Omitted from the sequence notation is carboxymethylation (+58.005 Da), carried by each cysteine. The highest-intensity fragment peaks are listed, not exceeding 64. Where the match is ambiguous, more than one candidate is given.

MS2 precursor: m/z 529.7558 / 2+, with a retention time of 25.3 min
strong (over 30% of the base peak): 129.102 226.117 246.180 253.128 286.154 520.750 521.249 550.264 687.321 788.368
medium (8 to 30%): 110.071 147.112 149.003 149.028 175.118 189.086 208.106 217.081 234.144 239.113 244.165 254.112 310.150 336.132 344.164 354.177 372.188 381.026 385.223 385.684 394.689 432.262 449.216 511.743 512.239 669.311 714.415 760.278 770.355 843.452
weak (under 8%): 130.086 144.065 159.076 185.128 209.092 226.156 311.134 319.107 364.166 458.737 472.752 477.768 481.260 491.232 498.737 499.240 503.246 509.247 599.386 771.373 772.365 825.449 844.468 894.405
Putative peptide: [Formyl]-NKTHTLCR - 90%
Formula: C42H71N15O15S
Theoretical neutral mass: 1057.4975 Da
Matched intensity: 53%
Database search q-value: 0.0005
Precursor neutral mass: 1057.497 Da
Residues the ladder does not order: none
Marked peaks: y5 (687.32) | precursor-18^2 iso1 (521.25) | y6 (788.37) | y4 (550.26) | precursor-18^2 (520.75) | b2-18 (253.13) | y1 (175.12) | y6-18^2 (385.68) | b3-18 (354.18) | y3 (449.22) | y6-18 (770.36) | b2-17 (254.11) | imm. H (110.07) | b3 (372.19) | y5-18 (669.31) | y5^2 (344.16) | internal-TH (239.11) | y6^2 (394.69) | y2 (336.13) | b4-18 (491.23) | b4 (509.25) | y2-17 (319.11) | y7^2 (458.74)

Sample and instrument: Organism of origin: Homo sapiens. Cleaved with trypsin. Instrument of acquisition: Orbitrap Fusion.